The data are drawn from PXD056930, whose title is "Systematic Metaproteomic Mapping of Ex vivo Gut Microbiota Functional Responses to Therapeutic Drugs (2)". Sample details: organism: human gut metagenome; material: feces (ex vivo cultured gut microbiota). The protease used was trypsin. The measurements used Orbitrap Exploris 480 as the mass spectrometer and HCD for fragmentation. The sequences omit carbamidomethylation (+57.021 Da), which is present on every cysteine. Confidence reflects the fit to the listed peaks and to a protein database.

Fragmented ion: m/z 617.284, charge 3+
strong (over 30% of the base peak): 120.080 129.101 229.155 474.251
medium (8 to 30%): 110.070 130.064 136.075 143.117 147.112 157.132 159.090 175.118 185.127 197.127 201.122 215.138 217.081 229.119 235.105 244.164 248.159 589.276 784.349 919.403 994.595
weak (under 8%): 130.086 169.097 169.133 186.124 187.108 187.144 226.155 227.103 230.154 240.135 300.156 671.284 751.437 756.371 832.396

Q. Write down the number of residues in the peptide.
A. The peptide has 16 residues.

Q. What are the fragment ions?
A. 110.070 (immonium H) | 120.080 (immonium F) | 129.101 (y(1)-18) | 130.086 (y(1)-17) | 147.112 (y(1)) | 159.090 (immonium W) | 227.103 (int(PE)) | 229.119 (y(4)-17^2+) | 230.154 (y(2)-18) | 235.105 (a(2)) | 248.159 (y(2)) | 474.251 (y(4)) | 589.276 (y(5)) | 671.284 (b(6)) | 784.349 (b(7)) | 832.396 (y(7)) | 919.403 (y(8))

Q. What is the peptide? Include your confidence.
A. FDVDHGLFSGWDPETK
Assignment confidence: near certain

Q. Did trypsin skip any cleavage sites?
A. No.